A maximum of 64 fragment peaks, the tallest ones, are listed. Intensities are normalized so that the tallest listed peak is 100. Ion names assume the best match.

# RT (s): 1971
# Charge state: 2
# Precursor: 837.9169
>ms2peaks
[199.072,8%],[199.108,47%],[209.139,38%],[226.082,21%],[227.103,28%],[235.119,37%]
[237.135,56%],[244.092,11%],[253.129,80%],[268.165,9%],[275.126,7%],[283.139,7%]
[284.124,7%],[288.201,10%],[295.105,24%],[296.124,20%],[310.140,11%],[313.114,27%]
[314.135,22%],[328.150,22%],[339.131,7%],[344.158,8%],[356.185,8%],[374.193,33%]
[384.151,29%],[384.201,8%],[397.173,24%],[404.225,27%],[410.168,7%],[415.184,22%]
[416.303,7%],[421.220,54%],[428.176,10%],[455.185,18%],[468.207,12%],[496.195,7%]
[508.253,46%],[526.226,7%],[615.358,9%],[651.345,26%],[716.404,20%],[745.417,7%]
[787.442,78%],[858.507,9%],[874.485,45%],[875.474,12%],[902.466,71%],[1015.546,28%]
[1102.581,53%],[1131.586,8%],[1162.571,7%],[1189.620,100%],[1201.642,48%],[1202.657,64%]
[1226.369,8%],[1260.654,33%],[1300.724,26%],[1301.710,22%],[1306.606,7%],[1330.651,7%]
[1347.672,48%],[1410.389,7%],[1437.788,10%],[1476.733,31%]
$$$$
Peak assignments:
288.201 y2
615.358 y5
716.404 y6
787.442 y7
902.466 y8
1015.546 y9
1102.581 y10
1189.620 y11
1260.654 y12
1347.672 y13
1476.733 y14
199.108 b2
328.150 b3
415.184 b4
1330.651 y13-NH3
310.140 b3-H2O
397.173 b4-H2O
468.207 b5-H2O
296.124 PES-H2O internal
314.135 PES internal
Sequences that fit:
1. TPESASSLDATQAQIR, 0.99
Mods: none | Chemical formula: C68H115N21O28 | Share of listed intensity explained: 41% | Cleavages seen: 11 of 15 | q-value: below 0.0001 | Residues the ladder does not order: T1-P2, Q12-Q14, I15-R16

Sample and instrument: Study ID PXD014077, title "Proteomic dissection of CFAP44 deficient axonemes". Species: Leishmania mexicana MHOM/GT/2001/U1103. Experimental condition: strain: MHOM/GT/2001/U1103 Cas9 T7; material: flagellar skeletons (axonemes) of promastigotes; genotype: parental (Cas9 T7); extract: detergent- and salt-insoluble flagellar skeleton fraction. Enzymatic digestion was performed using trypsin. Instrument and fragmentation method: Q Exactive, HCD.